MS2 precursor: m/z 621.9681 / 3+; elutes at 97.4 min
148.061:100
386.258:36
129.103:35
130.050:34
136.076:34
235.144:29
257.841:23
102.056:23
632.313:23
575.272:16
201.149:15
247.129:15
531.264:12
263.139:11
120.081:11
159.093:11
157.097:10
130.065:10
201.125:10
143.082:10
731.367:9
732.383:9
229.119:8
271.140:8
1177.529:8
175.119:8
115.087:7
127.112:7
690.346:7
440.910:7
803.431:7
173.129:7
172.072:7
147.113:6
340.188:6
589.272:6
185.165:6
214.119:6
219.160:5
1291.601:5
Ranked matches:
* VYDDEVRNWIGNVGVE	90%
Molecular formula: C82H122N22O28
Backbone bonds with an ion: 4 of 15
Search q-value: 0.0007
Precursor neutral mass: 1862.882 Da
Fragment ions: 148.061 y1, 129.103 int(VG-CO), 130.050 y1-H2O, 136.076 Y immonium, 235.144 a2, 102.056 E immonium, 247.129 y2, 263.139 b2, 159.093 W immonium, 157.097 int(VG), 229.119 y2-H2O, 271.140 int(GNV), 1177.529 b9, 172.072 int(GN), 589.272 b9++, 214.119 int(NV)

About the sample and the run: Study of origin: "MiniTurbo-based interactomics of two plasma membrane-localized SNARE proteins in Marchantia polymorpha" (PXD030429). The sample derives from Marchantia polymorpha. Streptavidin or Myc-Trap pulldown, on-bead trypsin digestion, stage-tip desalting; nanoLC C18 (EASY-nLC) coupled to Q Exactive (Plus), DDA Top10/Top15 HCD. The enzyme used for digestion was trypsin. Instrument used: Q Exactive. Fragmentation used: HCD.